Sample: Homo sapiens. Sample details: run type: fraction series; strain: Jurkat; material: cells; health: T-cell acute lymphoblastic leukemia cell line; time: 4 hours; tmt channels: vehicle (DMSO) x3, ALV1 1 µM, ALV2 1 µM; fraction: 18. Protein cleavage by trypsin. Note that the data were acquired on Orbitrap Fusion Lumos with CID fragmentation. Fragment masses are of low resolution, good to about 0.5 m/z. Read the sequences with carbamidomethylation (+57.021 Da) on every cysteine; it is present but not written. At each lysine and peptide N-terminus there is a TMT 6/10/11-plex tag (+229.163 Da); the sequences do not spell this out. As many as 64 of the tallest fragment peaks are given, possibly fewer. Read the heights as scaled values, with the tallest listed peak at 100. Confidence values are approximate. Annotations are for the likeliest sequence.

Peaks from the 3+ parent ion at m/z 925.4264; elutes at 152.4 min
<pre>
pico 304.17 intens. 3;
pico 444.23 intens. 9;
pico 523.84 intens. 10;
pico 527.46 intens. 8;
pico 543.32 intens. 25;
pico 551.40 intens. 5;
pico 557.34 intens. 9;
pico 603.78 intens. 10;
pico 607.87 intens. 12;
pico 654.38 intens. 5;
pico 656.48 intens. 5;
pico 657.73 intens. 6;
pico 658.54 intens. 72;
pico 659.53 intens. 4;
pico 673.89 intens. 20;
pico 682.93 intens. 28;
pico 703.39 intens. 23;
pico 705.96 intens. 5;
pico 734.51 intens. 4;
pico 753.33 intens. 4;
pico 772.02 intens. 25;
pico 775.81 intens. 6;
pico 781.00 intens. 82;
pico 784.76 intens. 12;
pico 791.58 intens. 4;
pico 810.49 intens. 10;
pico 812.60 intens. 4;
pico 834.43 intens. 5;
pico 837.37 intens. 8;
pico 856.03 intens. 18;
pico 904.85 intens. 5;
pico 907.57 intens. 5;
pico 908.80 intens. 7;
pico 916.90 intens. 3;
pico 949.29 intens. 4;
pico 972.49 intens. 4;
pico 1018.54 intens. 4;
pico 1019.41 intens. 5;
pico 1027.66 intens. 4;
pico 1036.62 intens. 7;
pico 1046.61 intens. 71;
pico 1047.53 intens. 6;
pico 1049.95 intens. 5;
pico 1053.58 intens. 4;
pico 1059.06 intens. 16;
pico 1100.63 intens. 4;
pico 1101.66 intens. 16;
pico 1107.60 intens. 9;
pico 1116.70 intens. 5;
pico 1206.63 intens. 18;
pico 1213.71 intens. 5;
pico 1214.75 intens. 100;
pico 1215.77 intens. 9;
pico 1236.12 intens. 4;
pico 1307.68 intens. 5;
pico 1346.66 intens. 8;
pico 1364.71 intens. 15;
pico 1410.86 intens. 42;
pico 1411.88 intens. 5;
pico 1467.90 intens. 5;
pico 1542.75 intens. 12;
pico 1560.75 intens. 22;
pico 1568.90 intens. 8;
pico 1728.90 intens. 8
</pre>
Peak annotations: y2 = 304.17, y9²⁺ = 523.84, b3 = 527.46, y5 = 543.32, b8²⁺ = 551.40, y10²⁺ = 603.78, b9²⁺ = 607.87, y11²⁺ = 654.38, b10²⁺ = 656.48, b4 = 658.54, b4 iso1 = 659.53, y12-H2O²⁺ = 673.89, y12²⁺ = 682.93, y6 = 703.39, b11²⁺ = 705.96, b12²⁺ = 734.51, y14-H2O²⁺ = 772.02, y14²⁺ = 781.00, b6 = 812.60, y7 = 834.43, y15²⁺ = 837.37, b14-H2O²⁺ = 856.03, b7 = 972.49, b17-H2O²⁺ = 1027.66, b17²⁺ = 1036.62, y9 = 1046.61, y9 iso1 = 1047.53, y19²⁺ = 1059.06, b8 = 1101.66, b18-H2O²⁺ = 1107.60, b18²⁺ = 1116.70, y10 = 1206.63, b9 = 1214.75, b9 iso1 = 1215.77, b21²⁺ = 1236.12, y11 = 1307.68, y12-H2O = 1346.66, y12 = 1364.71, b11 = 1410.86, b11 iso1 = 1411.88, b12 = 1467.90, y14-H2O = 1542.75, y14 = 1560.75, b13 = 1568.90, b14 = 1728.90
Rank 1: SPLMPGCELPVGTCPDMCPAAER (0.99)
Chemical formula: C112[13C]4H189N30[15N]O37S5
Calculated mass: 2773.2569 Da
Precursor mass error: +0.2 ppm
Explained intensity: 88%
Bond coverage: 15 of 22
From protein: SAC3 domain-containing protein 1 (SAC3D1, A6NKF1)
Protein positions: 44-66
Order not shown by the fragments: S1-L3, P5-G6, P15-D16, P19-A21, E22-R23